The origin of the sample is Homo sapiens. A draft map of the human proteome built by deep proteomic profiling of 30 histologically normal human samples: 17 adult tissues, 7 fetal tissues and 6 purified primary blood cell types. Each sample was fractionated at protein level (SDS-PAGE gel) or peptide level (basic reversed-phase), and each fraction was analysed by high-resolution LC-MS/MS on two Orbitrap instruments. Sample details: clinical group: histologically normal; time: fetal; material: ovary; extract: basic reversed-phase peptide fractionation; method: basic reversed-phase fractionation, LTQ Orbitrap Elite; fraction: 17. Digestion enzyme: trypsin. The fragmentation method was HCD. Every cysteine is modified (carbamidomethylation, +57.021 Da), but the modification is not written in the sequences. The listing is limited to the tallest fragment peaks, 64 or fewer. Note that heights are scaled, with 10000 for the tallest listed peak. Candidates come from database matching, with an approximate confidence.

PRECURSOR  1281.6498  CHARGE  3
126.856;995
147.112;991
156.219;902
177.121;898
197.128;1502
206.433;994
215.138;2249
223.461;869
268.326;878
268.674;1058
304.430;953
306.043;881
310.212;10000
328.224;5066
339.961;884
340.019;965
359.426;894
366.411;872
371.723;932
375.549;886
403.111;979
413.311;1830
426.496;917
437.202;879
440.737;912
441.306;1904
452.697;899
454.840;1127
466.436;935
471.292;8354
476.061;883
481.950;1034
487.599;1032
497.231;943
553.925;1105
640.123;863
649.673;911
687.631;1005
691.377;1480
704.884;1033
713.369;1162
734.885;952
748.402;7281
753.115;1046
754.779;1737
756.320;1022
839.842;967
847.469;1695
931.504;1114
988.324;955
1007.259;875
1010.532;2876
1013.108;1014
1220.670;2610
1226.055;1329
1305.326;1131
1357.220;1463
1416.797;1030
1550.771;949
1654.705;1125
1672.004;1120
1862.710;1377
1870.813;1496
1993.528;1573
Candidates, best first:
1. ITLIVDGNAVGAESPHTQSTSVDTNNPIYVGGYPAGVK isolated at M+1 | 85%
Chemical formula: C168H265N45O58
Calculated mass: 3840.9170 Da
Matched intensity: 48%
Bonds covered: 10 of 37
Protein match: Laminin subunit alpha-1 (LAMA1, P25391)
Protein's organism: Homo sapiens
Residues whose order the peaks leave open: I1-T2, V5-N26, P27-I28, G32-Y33, P34-V37
Annotation:
126.856;995 (unknown)
147.112;991 (y1)
156.219;902 (unknown)
177.121;898 (unknown)
197.128;1502 (b2-H2O)
206.433;994 (unknown)
215.138;2249 (b2)
223.461;869 (unknown)
268.326;878 (unknown)
268.674;1058 (unknown)
304.430;953 (unknown)
306.043;881 (unknown)
310.212;10000 (b3-H2O)
328.224;5066 (b3)
339.961;884 (unknown)
340.019;965 (unknown)
359.426;894 (unknown)
366.411;872 (unknown)
371.723;932 (unknown)
375.549;886 (unknown)
403.111;979 (unknown)
413.311;1830 (a4)
426.496;917 (unknown)
437.202;879 (unknown)
440.737;912 (unknown)
441.306;1904 (b4)
452.697;899 (unknown)
454.840;1127 (unknown)
466.436;935 (unknown)
471.292;8354 (y5)
476.061;883 (unknown)
481.950;1034 (unknown)
487.599;1032 (unknown)
497.231;943 (unknown)
553.925;1105 (unknown)
640.123;863 (unknown)
649.673;911 (unknown)
687.631;1005 (unknown)
691.377;1480 (y7)
704.884;1033 (unknown)
713.369;1162 (unknown)
734.885;952 (unknown)
748.402;7281 (y8)
753.115;1046 (unknown)
754.779;1737 (unknown)
756.320;1022 (unknown)
839.842;967 (unknown)
847.469;1695 (y9)
931.504;1114 (unknown)
988.324;955 (unknown)
1007.259;875 (unknown)
1010.532;2876 (y10)
1013.108;1014 (unknown)
1220.670;2610 (y12)
1226.055;1329 (unknown)
1305.326;1131 (unknown)
1357.220;1463 (unknown)
1416.797;1030 (unknown)
1550.771;949 (unknown)
1654.705;1125 (unknown)
1672.004;1120 (unknown)
1862.710;1377 (unknown)
1870.813;1496 (unknown)
1993.528;1573 (unknown)